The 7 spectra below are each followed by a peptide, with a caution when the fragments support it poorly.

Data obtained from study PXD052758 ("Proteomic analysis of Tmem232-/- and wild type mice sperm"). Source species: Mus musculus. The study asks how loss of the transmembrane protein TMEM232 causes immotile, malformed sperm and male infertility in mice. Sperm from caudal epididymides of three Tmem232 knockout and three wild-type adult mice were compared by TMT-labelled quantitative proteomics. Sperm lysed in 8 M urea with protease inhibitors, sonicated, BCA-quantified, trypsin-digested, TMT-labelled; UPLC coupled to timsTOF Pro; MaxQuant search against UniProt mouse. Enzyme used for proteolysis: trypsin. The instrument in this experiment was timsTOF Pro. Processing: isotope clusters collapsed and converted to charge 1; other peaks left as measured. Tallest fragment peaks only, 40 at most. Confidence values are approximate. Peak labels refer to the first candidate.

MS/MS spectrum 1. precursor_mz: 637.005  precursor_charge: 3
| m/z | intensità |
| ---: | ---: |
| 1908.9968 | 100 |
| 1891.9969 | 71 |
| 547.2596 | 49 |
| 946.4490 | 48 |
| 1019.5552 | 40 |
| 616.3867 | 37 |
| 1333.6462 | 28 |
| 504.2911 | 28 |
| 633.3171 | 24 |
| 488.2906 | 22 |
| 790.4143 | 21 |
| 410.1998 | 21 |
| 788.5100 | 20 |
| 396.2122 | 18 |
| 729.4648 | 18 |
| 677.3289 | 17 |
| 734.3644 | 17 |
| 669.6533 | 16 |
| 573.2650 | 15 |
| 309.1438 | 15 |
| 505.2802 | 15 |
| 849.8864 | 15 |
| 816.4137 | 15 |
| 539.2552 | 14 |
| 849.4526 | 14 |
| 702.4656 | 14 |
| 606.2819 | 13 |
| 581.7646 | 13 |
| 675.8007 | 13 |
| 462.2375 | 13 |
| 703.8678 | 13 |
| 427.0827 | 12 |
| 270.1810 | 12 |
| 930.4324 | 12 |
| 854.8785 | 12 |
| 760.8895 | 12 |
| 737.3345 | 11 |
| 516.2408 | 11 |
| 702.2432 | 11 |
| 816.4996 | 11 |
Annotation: 633.3171 y5; 734.3644 y6 +T; 946.4490 y8 +ET(-18.01); 547.2596 y9^2 +F; 760.8895 y14^2; 616.3867 b6; 729.4648 b7 +L; 816.4996 b8 +S; 581.7646 y10-18^2; 1333.6462 y12-17; 1908.9968 precursor
Candidate sequences:
1. KLFIGGLSFET(-18.01)TEESLR, probability 0.25
2. KLFIGGLSFE(-18.01)TTEESLR, probability 0.15
3. other, probability 0.60
The peaks do not settle the modification site.

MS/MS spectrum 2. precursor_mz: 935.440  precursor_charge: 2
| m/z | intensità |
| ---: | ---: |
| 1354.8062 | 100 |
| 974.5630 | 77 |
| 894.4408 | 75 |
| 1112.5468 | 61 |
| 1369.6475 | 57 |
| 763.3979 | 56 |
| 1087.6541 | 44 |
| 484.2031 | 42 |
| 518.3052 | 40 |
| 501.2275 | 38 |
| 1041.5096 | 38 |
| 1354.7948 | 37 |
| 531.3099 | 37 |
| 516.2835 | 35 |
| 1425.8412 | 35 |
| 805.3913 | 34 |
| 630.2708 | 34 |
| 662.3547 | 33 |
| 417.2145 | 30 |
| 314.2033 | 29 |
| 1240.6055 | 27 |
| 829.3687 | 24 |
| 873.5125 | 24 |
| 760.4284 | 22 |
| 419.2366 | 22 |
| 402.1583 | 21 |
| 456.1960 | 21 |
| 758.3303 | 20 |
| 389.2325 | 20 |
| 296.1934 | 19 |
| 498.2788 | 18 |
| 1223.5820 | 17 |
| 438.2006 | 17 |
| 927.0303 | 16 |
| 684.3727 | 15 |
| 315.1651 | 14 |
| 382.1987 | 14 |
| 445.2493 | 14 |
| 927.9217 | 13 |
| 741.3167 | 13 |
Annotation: 531.3099 y5; 662.3547 y6 +M; 763.3979 y7 +T; 894.4408 y8 +M; 1041.5096 y9 +F; 1112.5468 y10 +A; 1240.6055 y11 +Q; 1369.6475 y12 +E; 402.1583 b4; 501.2275 b5 +V; 630.2708 b6 +E; 758.3303 b7 +Q; 829.3687 b8 +A; 1223.5820 y11-17; 484.2031 b5-17
Candidate sequences:
1. NATN(+0.98)VEQAFMTMAAEIK, probability 0.45
2. N(+0.98)ATNVEQAFMTMAAEIK, probability 0.45
The peaks do not settle the modification site.

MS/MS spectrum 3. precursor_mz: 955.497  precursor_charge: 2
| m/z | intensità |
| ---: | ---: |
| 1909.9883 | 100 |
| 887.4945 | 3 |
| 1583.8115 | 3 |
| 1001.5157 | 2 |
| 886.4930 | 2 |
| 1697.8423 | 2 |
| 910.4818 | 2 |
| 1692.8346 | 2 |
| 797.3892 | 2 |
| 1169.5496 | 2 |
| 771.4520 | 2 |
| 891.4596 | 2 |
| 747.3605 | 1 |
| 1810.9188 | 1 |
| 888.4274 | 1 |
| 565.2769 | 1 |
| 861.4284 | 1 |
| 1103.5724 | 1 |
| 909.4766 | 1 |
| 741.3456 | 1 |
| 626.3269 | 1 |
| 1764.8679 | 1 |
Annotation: none made
Candidate sequences: none found

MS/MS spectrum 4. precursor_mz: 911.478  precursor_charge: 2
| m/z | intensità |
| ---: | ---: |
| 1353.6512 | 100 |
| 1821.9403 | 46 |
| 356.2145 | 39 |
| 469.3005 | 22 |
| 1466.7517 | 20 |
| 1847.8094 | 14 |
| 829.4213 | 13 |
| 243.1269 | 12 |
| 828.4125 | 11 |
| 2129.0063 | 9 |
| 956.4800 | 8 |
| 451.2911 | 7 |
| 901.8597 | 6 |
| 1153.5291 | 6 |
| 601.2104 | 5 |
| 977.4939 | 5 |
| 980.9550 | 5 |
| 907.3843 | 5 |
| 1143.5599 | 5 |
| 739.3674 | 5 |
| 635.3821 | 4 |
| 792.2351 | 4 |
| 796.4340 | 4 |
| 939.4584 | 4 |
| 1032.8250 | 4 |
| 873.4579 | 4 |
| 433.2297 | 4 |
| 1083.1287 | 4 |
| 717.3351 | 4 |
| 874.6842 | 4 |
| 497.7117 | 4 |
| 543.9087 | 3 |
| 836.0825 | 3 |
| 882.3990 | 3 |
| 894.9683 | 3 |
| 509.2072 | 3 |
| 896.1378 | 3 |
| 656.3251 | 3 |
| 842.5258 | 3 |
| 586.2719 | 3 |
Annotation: 828.4125 y9; 956.4800 y10 +Q; 1353.6512 y13 +PNW; 1466.7517 y14 +L; 356.2145 b3 +ELL; 469.3005 b4 +L; 939.4584 y10-17; 451.2911 b4-18; 977.4939 b8-17; 1821.9403 precursor
Candidate sequences:
1. ELLLPNWQGSGSHGLTI, probability 0.90
Explained intensity: 63%
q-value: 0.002
Cleavage: one end was not made by the enzyme

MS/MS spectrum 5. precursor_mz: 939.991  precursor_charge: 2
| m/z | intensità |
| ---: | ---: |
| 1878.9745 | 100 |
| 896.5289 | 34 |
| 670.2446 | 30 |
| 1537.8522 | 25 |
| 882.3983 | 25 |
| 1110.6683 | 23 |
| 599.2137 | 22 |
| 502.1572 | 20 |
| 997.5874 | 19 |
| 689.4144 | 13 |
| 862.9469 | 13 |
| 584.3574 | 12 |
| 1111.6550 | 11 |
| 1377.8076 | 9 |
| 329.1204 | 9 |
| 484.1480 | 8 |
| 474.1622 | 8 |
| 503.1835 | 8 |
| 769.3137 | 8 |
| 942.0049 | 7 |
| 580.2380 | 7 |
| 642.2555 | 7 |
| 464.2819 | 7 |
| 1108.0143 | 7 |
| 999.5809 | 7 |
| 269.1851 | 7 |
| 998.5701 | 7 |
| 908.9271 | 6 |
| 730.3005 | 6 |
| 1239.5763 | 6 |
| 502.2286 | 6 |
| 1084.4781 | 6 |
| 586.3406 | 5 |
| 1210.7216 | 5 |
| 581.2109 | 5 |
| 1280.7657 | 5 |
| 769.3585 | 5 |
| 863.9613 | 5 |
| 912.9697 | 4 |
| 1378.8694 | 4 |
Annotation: 769.3137 y7; 882.3983 y8 +L; 997.5874 b8; 1110.6683 b9 +L
Candidate sequences:
1. EIPRIFQILYANEGES, probability 0.60
2. other, probability 0.40

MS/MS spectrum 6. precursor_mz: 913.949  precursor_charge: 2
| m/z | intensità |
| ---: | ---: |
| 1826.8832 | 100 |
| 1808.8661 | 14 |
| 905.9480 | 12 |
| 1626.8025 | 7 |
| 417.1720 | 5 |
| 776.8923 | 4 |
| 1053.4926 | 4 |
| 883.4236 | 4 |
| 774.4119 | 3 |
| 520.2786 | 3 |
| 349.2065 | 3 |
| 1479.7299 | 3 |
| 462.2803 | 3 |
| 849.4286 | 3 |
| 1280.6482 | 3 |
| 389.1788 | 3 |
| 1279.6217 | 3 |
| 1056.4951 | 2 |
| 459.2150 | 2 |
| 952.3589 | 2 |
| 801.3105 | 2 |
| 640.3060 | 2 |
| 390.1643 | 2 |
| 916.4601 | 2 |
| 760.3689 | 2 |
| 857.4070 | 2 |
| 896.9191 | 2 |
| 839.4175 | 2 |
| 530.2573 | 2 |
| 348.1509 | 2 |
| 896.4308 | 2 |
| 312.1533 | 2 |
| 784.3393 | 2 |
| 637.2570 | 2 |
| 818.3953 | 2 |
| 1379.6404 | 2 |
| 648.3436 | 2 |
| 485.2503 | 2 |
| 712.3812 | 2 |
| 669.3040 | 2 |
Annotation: 349.2065 y3 +TTK; 774.4119 y8; 1279.6217 y12; 640.3060 y12^2; 1479.7299 y14 +SL; 1626.8025 y15 +F; 849.4286 y16^2 +A; 348.1509 b3 +EAF; 1053.4926 b9; 417.1720 b4-18; 530.2573 b5-18; 1826.8832 precursor
Candidate sequences:
1. EAFSLFDKDGDGT(-18.01)ITTK, probability 0.20
2. EAFSLFDKDGD(-18.01)GTITTK, probability 0.15
3. other, probability 0.65
The peaks do not settle the modification site.

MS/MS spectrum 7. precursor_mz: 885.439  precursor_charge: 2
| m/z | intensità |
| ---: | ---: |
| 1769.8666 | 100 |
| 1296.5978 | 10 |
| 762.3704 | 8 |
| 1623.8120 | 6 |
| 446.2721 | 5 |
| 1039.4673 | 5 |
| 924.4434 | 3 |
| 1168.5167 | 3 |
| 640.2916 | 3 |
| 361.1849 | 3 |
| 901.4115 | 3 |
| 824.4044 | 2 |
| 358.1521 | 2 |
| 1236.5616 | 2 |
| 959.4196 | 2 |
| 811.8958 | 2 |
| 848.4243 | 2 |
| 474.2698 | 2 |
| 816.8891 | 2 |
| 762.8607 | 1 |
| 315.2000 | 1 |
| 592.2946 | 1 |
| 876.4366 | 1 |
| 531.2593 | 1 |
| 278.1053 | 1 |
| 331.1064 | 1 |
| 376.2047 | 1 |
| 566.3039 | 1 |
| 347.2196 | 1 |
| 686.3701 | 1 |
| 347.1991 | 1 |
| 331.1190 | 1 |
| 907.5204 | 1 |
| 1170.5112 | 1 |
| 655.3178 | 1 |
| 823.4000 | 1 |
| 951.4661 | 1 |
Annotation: 823.4000 y6; 924.4434 y7 +T; 1039.4673 y8 +D; 1168.5167 y9 +E; 1296.5978 y10 +K; 762.3704 y13^2 +GGI; 811.8958 y14^2 +V; 361.1849 b4; 474.2698 b5 +I; 640.2916 y10-17^2; 446.2721 a5; 876.4366 precursor-18^2; 1769.8666 precursor
Candidate sequences:
1. FVGGIKEDTEEYNLR, probability 0.99
Explained intensity: 78%
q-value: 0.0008
Cleavage: one end was not made by the enzyme